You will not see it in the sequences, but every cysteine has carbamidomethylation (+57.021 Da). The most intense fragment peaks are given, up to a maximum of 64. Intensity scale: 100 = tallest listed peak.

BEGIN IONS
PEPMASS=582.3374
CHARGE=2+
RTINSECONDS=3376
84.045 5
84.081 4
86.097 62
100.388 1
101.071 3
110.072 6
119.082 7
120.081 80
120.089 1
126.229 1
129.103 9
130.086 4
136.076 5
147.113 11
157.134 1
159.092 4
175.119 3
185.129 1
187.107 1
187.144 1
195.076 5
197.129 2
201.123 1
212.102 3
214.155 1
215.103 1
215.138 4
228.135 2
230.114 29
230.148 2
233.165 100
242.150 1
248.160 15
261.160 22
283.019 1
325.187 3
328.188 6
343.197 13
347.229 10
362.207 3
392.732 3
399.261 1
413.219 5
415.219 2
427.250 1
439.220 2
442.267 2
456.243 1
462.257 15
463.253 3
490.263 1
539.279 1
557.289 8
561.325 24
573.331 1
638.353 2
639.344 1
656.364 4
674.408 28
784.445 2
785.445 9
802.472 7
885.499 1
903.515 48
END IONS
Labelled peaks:
ion	m/z
a2	233.165
imm(F)	120.081
imm(L/I)	86.097
y8	903.515
int TQ	230.114
y6	674.408
y5	561.325
b2	261.160
y2	248.160
y4	462.257
int ITQ	343.197
y1	147.113
y3	347.229
y1-H2O	129.103
y7-NH3	785.445
y7	802.472
int IVD	328.188
imm(Q-NH3)	84.045
int IT	215.138
imm(K-NH3)	84.081
y1-NH3	130.086
b3	362.207
int TQ-H2O	212.102
imm(Q)	101.071
y7-H2O++	392.732
int ITQ-H2O	325.187
y2-H2O	230.148
int VDVT	415.219
int TQIV	442.267
int IT-H2O	197.129
int IT-CO	187.144
int QIVD	456.243
int QI	242.150
int VD-CO	187.107
int VT	201.123
y8-H2O	885.499
int VD	215.103
prec-H2O++	573.331
b4	490.263
int QI-CO	214.155
Peptide: FITQIVDVTK (0.99)
Error: +0.4 ppm | Explained intensity: 89% | Neutral mass: 1162.660 Da

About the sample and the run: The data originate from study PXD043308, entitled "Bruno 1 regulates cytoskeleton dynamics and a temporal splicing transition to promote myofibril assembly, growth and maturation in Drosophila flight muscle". The biological material was derived from Drosophila melanogaster. Sample details: material: flight muscle. The proteins had been digested by trypsin. Acquisition details: instrument Q Exactive HF, fragmentation HCD.